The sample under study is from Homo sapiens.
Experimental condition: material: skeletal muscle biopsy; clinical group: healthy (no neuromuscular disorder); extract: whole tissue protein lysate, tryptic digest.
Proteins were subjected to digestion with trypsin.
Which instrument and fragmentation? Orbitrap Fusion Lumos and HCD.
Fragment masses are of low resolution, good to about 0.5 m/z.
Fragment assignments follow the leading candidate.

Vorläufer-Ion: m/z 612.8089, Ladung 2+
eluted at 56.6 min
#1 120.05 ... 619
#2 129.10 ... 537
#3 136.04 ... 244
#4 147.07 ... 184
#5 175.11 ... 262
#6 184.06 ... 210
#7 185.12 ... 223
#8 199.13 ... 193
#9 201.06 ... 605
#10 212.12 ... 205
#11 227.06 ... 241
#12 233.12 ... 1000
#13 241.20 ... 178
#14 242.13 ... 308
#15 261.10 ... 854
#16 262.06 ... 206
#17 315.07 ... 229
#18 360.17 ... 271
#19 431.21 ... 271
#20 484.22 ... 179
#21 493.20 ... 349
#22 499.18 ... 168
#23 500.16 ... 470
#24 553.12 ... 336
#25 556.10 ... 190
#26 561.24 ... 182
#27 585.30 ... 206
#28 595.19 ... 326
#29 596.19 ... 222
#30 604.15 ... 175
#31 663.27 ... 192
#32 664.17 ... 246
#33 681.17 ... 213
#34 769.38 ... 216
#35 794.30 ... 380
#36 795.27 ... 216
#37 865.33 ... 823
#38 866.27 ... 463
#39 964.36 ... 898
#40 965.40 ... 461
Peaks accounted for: a2 (233.12); y9 (964.36); b2 (261.10); y8 (865.33); immonium F (120.05); y1-H2O (129.10); y8 iso1 (866.27); y9 iso1 (965.40); y7 (794.30); y5 (553.12); b4 (431.21); b3 (360.17); y6-NH3 (664.17); y7 iso1 (795.27); y6 (681.17); y2 (262.06); y6-H2O (663.27); y1 (147.07)
Top hit: LFVALQGCMDK
Match confidence: 99%
Other candidates: -
Mods: none | Error: -0.8 ppm | Bond coverage: 7 of 10 | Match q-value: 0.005 | From protein: Very long-chain specific acyl-CoA dehydrogenase, mitochondrial (ACADVL, P49748) | Taxon: Homo sapiens | Order taken from the database: L1-F2, G7-M9